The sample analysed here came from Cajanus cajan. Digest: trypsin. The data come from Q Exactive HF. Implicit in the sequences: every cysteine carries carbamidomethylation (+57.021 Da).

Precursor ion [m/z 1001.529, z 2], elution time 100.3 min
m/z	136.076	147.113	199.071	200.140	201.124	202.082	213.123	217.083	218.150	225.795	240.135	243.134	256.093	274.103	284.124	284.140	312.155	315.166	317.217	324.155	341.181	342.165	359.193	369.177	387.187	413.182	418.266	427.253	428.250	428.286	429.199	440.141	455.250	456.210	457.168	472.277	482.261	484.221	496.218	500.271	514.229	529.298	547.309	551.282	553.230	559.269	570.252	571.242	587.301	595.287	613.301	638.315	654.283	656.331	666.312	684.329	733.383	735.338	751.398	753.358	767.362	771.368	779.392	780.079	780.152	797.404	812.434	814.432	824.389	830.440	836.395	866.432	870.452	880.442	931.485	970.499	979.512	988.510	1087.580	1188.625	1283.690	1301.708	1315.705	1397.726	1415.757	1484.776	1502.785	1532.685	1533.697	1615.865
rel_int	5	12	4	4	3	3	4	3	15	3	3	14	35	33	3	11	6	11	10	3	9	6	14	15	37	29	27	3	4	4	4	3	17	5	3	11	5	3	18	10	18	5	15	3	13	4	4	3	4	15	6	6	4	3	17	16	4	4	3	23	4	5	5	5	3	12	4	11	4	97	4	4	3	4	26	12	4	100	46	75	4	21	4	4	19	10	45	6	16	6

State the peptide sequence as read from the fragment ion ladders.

The 2+ precursor ion, m/z 1001.529, has neutral mass 2001.043 Da.

y-ion series, C-terminus onward, starting at 19.018 (water plus a proton):
y1 147.113: +128.095 = K
y2 218.150: +71.037 = A
y3 317.217: +99.067 = V
y4 418.266: +101.049 = T
y5 547.309: +129.043 = E
y6 733.383: +186.074 = W
y7 830.440: +97.057 = P
y8 931.485: +101.045 = T
y9 988.510: +57.025 = G
y10 1087.580: +99.070 = V
y11 1188.625: +101.045 = T
y12 1301.708: +113.083 = L/I
y13 1415.757: +114.049 = N
y14 1502.785: +87.028 = S
y15 1615.865: +113.080 = L/I
From the last y ion to the whole peptide (MH+): 386.19 = an unresolved gap

In the b series, reading runs from the N-terminus and begins at a proton (1.007):
b 274.103: +273.096 = possibly C(+57.02) + L/I, or S + W
b 387.187: +113.084 = L/I
b 500.271: +113.084 = L/I
b 587.301: +87.030 = S
b 814.432: +227.131 = possibly A + R, or L/I + N, or Q + V

From these steps alone: [273.096 Da]LLSNLTVGTPWETVAK. I and L are not distinguished.

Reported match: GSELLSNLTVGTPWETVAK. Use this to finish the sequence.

273.096 Da is GSE, whose residues add up to 273.096.
The whole peptide comes to 2001.042 Da, against 2001.043 measured.

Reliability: high, 99%
Fragment annotation: 147.113 = y1; 199.071 = internal-SE-H2O; 200.140 = y2-H2O; 201.124 = y2-NH3; 202.082 = internal-SN; 217.083 = internal-SE; 218.150 = y2; 243.134 = internal-EL; 256.093 = b3-H2O; 274.103 = b3; 284.140 = internal-PW; 315.166 = internal-LSN; 317.217 = y3; 359.193 = a4; 369.177 = b4-H2O; 387.187 = b4; 413.182 = internal-PWE; 418.266 = y4; 428.250 = internal-LLSN; 472.277 = a5; 482.261 = b5-H2O; 500.271 = b5; 514.229 = internal-TPWE; 529.298 = y5-H2O; 547.309 = y5; 587.301 = b6; 613.301 = internal-PWETV; 733.383 = y6; 797.404 = b8-NH3; 812.434 = y7-H2O; 814.432 = b8; 830.440 = y7; 931.485 = y8; 970.499 = y9-H2O; 988.510 = y9; 1087.580 = y10; 1188.625 = y11; 1283.690 = y12-H2O; 1301.708 = y12; 1415.757 = y13; 1484.776 = y14-H2O; 1502.785 = y14; 1615.865 = y15